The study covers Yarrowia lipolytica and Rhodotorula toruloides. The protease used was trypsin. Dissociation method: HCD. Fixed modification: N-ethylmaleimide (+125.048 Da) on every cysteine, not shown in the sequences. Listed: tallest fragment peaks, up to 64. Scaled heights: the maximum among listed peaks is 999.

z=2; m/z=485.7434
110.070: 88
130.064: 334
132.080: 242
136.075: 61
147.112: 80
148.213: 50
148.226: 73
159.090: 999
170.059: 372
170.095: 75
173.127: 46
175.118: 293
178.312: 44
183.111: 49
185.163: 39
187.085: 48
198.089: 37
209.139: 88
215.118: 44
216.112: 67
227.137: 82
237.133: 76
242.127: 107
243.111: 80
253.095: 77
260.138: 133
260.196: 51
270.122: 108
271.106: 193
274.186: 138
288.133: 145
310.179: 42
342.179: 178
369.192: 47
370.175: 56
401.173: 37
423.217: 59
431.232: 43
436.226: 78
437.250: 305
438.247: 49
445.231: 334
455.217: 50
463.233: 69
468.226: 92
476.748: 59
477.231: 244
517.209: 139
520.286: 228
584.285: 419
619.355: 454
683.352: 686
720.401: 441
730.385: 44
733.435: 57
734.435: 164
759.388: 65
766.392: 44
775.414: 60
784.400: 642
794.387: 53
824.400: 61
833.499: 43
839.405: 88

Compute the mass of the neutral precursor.
Neutral mass = 2 × (m/z − 1.00728) = 969.472 Da.

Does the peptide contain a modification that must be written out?
Yes, oxidation on M4.

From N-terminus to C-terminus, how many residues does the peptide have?
The peptide is 7 residues long.

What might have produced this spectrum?
WTVM(ox)YVR (prob. 0.99)

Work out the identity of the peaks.
- immonium W, 159.09
- y5, 683.35
- y6, 784.40
- y5-CH4SO, 619.36
- y6-CH4SO, 720.40
- y4, 584.29
- y3, 437.25
- y1, 175.12
- parent-NH3^2, 477.23
- y4-CH4SO, 520.29
- y5^2, 342.18
- b2, 288.13
- y2, 274.19
- a2, 260.14
- b2-H2O, 270.12
- immonium Y, 136.08
- b3-H2O, 369.19
- y6-H2O, 766.39
- y5-CH4SO^2, 310.18

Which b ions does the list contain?
b2.

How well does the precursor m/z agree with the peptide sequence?
The error is -2.0 ppm relative to the theoretical m/z of 485.7444.

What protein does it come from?
Cyclopropane-fatty-acyl-phospholipid synthase (FGENESH: predicted gene_4.199, A0A0K3CDA0, Rhodotorula toruloides), residues 269 to 275 (shared; other genes: 2).

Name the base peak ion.
What appears at m/z 159.090 is immonium W, namely the immonium ion of tryptophan.